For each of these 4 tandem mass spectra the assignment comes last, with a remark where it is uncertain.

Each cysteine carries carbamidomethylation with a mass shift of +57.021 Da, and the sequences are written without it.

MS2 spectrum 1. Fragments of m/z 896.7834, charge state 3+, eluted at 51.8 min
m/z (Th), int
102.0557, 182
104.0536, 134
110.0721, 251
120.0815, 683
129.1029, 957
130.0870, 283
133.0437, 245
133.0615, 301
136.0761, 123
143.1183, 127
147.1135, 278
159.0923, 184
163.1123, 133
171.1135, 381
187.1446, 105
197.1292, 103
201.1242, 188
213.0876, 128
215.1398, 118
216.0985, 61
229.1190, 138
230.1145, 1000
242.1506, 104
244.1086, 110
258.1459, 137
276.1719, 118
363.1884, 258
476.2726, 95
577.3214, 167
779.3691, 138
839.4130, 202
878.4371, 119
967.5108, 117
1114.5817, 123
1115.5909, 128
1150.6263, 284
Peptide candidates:
* LGACDNTLKELMEVFKFDTISEK: 0.90
Explained peaks: 102.0557 = Imm-E, 104.0536 = Imm-M, 120.0815 = Imm-F, 129.1029 = y1-H2O, 130.0870 = y1-NH3, 133.0437 = Imm-C(cam), 143.1183 = a2, 147.1135 = y1, 171.1135 = b2, 242.1506 = b3, 258.1459 = y2-H2O, 363.1884 = y3, 476.2726 = y4, 577.3214 = y5, 779.3691 = b14-NH3^2, 839.4130 = y7, 967.5108 = y8, 1114.5817 = y9, 1115.5909 = y9 M+1

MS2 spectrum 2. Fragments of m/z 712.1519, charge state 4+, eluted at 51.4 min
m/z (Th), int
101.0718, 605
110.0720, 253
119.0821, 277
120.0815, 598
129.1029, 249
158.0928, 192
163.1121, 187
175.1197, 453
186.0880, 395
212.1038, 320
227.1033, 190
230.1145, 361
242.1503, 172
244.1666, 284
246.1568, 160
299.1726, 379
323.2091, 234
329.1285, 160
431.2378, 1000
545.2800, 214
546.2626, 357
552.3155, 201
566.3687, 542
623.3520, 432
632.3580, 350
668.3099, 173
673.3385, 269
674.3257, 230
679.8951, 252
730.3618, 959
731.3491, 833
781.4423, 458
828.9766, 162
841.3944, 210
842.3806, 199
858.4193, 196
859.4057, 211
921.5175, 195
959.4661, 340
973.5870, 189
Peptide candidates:
* LDGHKVLSALQTIQGLLVTQGGANGQAR: 0.90
Explained peaks: 101.0718 = Imm-Q, 110.0720 = Imm-H, 158.0928 = y1-NH3, 175.1197 = y1, 186.0880 = QG internal, 212.1038 = b4^2, 230.1145 = QT internal, 242.1503 = LQ internal, 246.1568 = y2, 299.1726 = IQG internal, 431.2378 = y4, 545.2800 = y5, 623.3520 = b12-H2O^2, 632.3580 = b12^2, 673.3385 = y7, 679.8951 = b13-H2O^2, 730.3618 = y8, 781.4423 = b15^2, 828.9766 = b16-H2O^2, 841.3944 = y9-NH3, 858.4193 = y9, 921.5175 = b9, 959.4661 = y10

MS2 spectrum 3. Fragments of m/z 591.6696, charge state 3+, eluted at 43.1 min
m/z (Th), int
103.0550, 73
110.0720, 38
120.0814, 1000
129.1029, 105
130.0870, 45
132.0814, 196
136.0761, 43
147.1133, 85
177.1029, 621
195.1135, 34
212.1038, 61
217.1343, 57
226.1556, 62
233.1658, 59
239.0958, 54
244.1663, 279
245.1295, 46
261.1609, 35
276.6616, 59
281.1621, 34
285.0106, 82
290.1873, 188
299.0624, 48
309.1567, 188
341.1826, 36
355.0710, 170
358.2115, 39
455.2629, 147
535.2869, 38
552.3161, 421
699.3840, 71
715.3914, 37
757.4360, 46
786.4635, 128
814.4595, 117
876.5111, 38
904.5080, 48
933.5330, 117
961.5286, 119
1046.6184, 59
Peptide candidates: no confident match

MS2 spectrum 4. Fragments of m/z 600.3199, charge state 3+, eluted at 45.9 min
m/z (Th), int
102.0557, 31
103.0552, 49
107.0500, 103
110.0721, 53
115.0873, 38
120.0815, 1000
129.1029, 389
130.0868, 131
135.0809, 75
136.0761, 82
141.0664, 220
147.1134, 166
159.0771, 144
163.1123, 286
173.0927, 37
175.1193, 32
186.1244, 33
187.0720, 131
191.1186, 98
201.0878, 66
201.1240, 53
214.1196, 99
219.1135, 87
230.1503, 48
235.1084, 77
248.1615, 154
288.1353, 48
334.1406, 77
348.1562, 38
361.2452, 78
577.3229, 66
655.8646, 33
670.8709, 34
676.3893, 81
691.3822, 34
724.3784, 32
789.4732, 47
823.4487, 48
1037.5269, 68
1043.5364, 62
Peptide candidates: not identified

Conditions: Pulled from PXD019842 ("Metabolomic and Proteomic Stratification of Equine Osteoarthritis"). Material from Equus caballus was analysed. Protein cleavage by trypsin. Recorded on Q Exactive.